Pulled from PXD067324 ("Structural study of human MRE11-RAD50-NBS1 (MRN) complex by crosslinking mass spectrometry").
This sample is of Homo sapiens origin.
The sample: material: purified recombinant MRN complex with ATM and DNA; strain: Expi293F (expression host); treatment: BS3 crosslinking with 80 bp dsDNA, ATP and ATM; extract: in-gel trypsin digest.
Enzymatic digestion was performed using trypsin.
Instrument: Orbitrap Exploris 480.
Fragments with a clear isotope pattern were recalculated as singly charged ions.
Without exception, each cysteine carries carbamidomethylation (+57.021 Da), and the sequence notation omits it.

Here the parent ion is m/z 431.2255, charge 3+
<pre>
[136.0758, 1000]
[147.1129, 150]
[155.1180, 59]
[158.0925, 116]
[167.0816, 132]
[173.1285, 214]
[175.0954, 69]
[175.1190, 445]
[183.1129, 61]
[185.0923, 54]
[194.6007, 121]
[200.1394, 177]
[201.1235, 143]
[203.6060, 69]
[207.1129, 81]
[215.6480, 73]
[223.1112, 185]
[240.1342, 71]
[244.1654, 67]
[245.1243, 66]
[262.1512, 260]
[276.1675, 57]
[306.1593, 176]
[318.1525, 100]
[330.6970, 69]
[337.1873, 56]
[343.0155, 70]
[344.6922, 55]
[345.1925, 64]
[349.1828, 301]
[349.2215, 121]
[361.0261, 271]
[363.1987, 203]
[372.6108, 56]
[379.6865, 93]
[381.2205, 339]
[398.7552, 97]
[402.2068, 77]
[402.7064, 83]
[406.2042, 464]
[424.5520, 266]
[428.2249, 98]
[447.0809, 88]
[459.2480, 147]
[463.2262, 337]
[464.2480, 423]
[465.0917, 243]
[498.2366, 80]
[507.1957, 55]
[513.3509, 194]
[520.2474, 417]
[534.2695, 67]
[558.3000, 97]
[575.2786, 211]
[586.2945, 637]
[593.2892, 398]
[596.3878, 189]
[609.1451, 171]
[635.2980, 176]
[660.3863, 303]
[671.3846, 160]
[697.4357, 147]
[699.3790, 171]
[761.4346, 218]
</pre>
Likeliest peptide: GR[Dimethyl]ADTGLETSTR 85%; else none of these 15%
Modified residues: dimethylation on R2
Calculated mass: 1290.6528 Da
Error: +1.5 ppm
Share of listed intensity explained: 30%
Protein: Double-strand break repair protein MRE11 (MRE11, P49959)
Location: 593-604
Residues whose order the peaks leave open: G1-D4, T5-G6
Peak annotations:
<pre>
[136.0758, 1000] (n/a)
[147.1129, 150] (n/a)
[155.1180, 59] (n/a)
[158.0925, 116] (y1-NH3)
[167.0816, 132] (n/a)
[173.1285, 214] (n/a)
[175.0954, 69] (n/a)
[175.1190, 445] (y1)
[183.1129, 61] (n/a)
[185.0923, 54] (n/a)
[194.6007, 121] (n/a)
[200.1394, 177] (n/a)
[201.1235, 143] (n/a)
[203.6060, 69] (n/a)
[207.1129, 81] (n/a)
[215.6480, 73] (n/a)
[223.1112, 185] (n/a)
[240.1342, 71] (n/a)
[244.1654, 67] (n/a)
[245.1243, 66] (n/a)
[262.1512, 260] (n/a)
[276.1675, 57] (y2)
[306.1593, 176] (n/a)
[318.1525, 100] (n/a)
[330.6970, 69] (n/a)
[337.1873, 56] (n/a)
[343.0155, 70] (n/a)
[344.6922, 55] (n/a)
[345.1925, 64] (n/a)
[349.1828, 301] (n/a)
[349.2215, 121] (n/a)
[361.0261, 271] (n/a)
[363.1987, 203] (y3)
[372.6108, 56] (n/a)
[379.6865, 93] (n/a)
[381.2205, 339] (n/a)
[398.7552, 97] (n/a)
[402.2068, 77] (n/a)
[402.7064, 83] (n/a)
[406.2042, 464] (b8-NH3²⁺)
[424.5520, 266] (n/a)
[428.2249, 98] (b4)
[447.0809, 88] (n/a)
[459.2480, 147] (n/a)
[463.2262, 337] (n/a)
[464.2480, 423] (y4)
[465.0917, 243] (n/a)
[498.2366, 80] (n/a)
[507.1957, 55] (n/a)
[513.3509, 194] (n/a)
[520.2474, 417] (n/a)
[534.2695, 67] (n/a)
[558.3000, 97] (a6)
[575.2786, 211] (y5-H2O)
[586.2945, 637] (b6)
[593.2892, 398] (y5)
[596.3878, 189] (n/a)
[609.1451, 171] (n/a)
[635.2980, 176] (n/a)
[660.3863, 303] (n/a)
[671.3846, 160] (a7)
[697.4357, 147] (n/a)
[699.3790, 171] (b7)
[761.4346, 218] (n/a)
</pre>